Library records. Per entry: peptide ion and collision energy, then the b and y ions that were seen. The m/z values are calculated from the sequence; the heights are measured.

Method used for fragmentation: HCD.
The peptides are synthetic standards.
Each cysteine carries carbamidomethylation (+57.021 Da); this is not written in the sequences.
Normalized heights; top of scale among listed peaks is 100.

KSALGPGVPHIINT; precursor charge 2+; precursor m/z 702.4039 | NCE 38
(120.066 5) y1
(216.134 11) b2
(234.108 18) y2
(287.171 10) b3
(306.179 1) b7^2
(347.193 3) y3
(355.713 6) b8^2
(400.255 13) b4
(404.240 9) b9^2
(457.277 9) b5
(460.277 5) y4
(472.769 99) b10^2
(529.311 9) b11^2
(554.330 5) b6
(597.336 7) y5
(611.351 12) b7
(694.388 33) y6
(710.420 100) b8
(807.472 24) b9
(850.478 1) y8
(944.531 28) b10
(947.531 4) y9
(1004.552 6) y10
(1057.615 4) b11
(1117.636 1) y11
(1275.706 1) y13

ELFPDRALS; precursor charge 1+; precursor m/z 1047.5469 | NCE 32
(219.134 2) y2
(243.134 14) b2
(390.202 5) b3
(446.272 100) y4
(658.352 25) y6
(758.383 36) b6
(805.420 10) y7
(829.420 18) b7
(918.504 55) y8
(942.504 42) b8

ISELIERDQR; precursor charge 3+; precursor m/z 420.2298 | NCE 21
(201.123 6) b2
(303.178 7) y2
(408.720 3) y6^2
(465.262 7) y7^2
(529.783 35) y8^2
(573.299 100) y9^2
(574.306 12) y4

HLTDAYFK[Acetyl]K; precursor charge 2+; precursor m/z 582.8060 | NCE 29
(147.113 15) y1
(251.150 94) b2
(317.218 36) y2
(352.198 5) b3
(464.287 19) y3
(467.225 8) b4
(538.262 7) b5
(627.350 9) y4
(698.387 20) y5
(701.325 15) b6
(813.414 12) y6
(848.394 16) b7
(914.462 100) y7
(1018.499 10) b8
(1027.546 39) y8